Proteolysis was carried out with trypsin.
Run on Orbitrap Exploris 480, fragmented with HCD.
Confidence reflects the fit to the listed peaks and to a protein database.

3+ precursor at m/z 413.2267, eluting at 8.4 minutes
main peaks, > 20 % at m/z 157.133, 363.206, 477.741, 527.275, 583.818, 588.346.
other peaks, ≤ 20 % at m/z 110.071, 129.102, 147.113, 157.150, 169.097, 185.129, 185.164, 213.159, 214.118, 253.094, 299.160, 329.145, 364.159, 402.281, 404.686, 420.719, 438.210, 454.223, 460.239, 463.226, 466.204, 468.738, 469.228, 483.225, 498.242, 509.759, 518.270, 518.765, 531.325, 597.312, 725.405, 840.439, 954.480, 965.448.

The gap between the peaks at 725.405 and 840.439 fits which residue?
Spacing 115.034 -> aspartate (D), residue mass 115.027.

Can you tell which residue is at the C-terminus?
The residue is lysine (K).

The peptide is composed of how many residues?
A total of 11 residues.

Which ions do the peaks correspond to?
147.113 (y1), 402.281 (y3), 531.325 (y4), 588.346 (y5), 725.405 (y6), 363.206 (y6++), 840.439 (y7), 420.719 (y7++), 954.480 (y8), 477.741 (y8++), 527.275 (y9++), 583.818 (y10++), 185.129 (b2), 129.102 (y1-H2O), 468.738 (y8-H2O++), 469.228 (y8-NH3++), 518.270 (y9-H2O++), 518.765 (y9-NH3++), 157.133 (a2), 185.164 (int(LV-CO)), 213.159 (int(LV)), 214.118 (int(VN)), 253.094 (int(DH)), 329.145 (int(VND)), 466.204 (int(VNDH)), 110.071 (Imm-H)

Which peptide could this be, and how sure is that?
ALVNDHGERVK - confident, 99%